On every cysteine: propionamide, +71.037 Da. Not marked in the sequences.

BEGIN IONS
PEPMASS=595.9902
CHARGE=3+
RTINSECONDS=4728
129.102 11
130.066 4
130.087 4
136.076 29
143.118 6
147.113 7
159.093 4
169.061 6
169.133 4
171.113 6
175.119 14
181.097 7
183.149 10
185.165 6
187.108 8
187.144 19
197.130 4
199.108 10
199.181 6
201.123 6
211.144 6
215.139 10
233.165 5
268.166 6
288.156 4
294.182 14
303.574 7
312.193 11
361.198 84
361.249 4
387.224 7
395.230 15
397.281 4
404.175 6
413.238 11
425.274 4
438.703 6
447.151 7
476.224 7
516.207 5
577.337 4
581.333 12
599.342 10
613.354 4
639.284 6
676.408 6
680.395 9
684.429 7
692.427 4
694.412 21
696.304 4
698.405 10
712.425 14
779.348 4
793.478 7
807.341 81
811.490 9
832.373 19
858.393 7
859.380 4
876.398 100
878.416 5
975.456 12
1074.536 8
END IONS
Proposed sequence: LPTITSVVVPT[Dehydrated]GYDWR (confidence 90%)
Calculated monoisotopic mass: 1784.9461 Da | Mass error: +1.5 ppm | Protein: Alanine--glyoxylate aminotransferase (AGXT, A7MBF1) | Observed mass: 1784.949 Da
Fragment assignments: Imm-Y at 136.076, Imm-W at 159.093, internal-VP-CO at 169.133, internal-PT-CO at 171.113, y1 at 175.119, internal-PT[Dehydrated] at 181.097, a2 at 183.149, internal-SV at 187.108, internal-TI-CO at 187.144, internal-VP at 197.130, internal-PT at 199.108, b2 at 211.144, internal-TI at 215.139, internal-TSV at 288.156, b3-H2O at 294.182, b3 at 312.193, y2 at 361.198, internal-TSVV at 387.224, a4 at 397.281, internal-PTIT at 413.238, b4 at 425.274, y7 2+ at 438.703, y3 at 476.224, internal-PT[Dehydrated]GYD at 516.207, internal-PTITSV at 599.342, b6 at 613.354, y4 at 639.284, a7 at 684.429, b7-H2O at 694.412, y5 at 696.304, b7 at 712.425, y6 at 779.348, b8-H2O at 793.478, b8 at 811.490, y7-H2O at 858.393, y7-NH3 at 859.380, y7 at 876.398, y8 at 975.456, y9 at 1074.536

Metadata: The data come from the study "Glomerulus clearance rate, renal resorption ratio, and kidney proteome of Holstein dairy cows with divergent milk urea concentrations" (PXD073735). In terms of species, the sample is from Bos taurus. Sample details: strain: German Holstein; material: kidney cortex and medulla; medium: total mixed ration, 15% crude protein. The digestion used trypsin. The data come from Q Exactive HF.